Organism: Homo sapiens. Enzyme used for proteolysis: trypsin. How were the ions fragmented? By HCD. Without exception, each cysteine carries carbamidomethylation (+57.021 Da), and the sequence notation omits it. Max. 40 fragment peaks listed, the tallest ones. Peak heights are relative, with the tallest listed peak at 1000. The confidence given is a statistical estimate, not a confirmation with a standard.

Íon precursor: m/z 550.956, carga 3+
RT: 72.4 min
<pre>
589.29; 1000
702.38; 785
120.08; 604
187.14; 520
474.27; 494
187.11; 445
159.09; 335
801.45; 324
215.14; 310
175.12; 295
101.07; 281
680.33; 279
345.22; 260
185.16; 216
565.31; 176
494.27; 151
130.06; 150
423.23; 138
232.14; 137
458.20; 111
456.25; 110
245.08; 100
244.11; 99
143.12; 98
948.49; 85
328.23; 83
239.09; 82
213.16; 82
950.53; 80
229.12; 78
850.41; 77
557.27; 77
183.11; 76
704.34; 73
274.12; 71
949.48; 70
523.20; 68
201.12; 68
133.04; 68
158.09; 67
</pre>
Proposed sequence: TLLCSFQVLDELGR
Assignment confidence: 99%
Monoisotopic mass: 1649.8447 Da | Matched intensity: 72% | Protein match: Cathepsin F (CTSF, Q9UBX1) | Protein positions: 103-116 | Precursor neutral mass: 1649.846 Da
Matched peaks:
Imm-Q	101.07
Imm-F	120.08
Imm-C(cam)	133.04
y(1)-NH3	158.09
y(1)	175.12
internal-VL-CO	185.16
a(2)	187.14
internal-LD-CO	201.12
internal-VL	213.16
b(2)	215.14
internal-LD	229.12
y(2)	232.14
internal-DE	245.08
internal-LC	274.12
y(3)	345.22
y(4)-H2O	456.25
y(4)	474.27
internal-CSFQ	523.20
b(5)-H2O	557.27
y(5)	589.29
y(6)	702.38
b(6)-H2O	704.34
y(7)	801.45
b(7)	850.41
b(8)	949.48